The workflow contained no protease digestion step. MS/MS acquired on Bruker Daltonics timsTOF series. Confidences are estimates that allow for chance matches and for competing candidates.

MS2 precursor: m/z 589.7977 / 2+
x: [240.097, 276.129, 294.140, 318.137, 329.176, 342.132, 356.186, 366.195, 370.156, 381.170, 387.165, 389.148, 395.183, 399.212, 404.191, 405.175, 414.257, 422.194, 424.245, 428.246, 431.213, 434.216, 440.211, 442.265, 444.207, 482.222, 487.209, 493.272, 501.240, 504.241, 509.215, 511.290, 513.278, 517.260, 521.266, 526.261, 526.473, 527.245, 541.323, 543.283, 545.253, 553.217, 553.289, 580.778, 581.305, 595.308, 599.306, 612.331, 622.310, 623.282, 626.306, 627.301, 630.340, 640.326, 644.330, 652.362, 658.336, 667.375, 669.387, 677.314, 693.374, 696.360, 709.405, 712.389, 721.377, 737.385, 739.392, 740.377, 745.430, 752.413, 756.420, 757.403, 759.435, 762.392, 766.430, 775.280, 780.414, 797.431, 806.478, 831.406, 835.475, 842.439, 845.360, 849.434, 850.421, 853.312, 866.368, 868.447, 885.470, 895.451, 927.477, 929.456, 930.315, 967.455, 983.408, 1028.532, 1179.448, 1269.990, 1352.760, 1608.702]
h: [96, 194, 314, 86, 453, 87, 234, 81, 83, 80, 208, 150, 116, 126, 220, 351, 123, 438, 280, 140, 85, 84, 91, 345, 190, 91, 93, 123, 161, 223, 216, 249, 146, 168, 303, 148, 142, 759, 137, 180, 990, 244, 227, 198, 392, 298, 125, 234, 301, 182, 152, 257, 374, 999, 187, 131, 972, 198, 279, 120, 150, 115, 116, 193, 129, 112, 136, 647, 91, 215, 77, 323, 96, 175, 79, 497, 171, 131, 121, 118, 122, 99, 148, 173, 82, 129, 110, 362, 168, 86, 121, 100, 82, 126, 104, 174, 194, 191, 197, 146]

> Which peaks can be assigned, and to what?
mz,ion
294.140,y2+
422.194,y3+
521.266,y4+
849.434,y7+
444.207,b4+
545.253,b5+
658.336,b6+
757.403,b7+
885.470,b8+
276.129,y2-H2O+
404.191,y3-H2O+
405.175,y3-NH3+
504.241,y4-NH3+
527.245,b5-H2O+
640.326,b6-H2O+
739.392,b7-H2O+
740.377,b7-NH3+
868.447,b8-NH3+
517.260,a5+
630.340,a6+
329.176,int LNT
356.186,int VQQ
428.246,int NTIV
442.265,int LNTI

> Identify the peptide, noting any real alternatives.
SELNTIVQQF, secure

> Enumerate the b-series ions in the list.
b4, b5, b6, b7 and b8.

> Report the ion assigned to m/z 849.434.
The ion at m/z 849.434 is y7+, corresponding to the last 7 residues (NTIVQQF), charge 1+.

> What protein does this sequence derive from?
Alpha-1,3-mannosyl-glycoprotein 4-beta-N-acetylglucosaminyltransferase A (MGAT4A, Q9UM21), residues 60 to 69.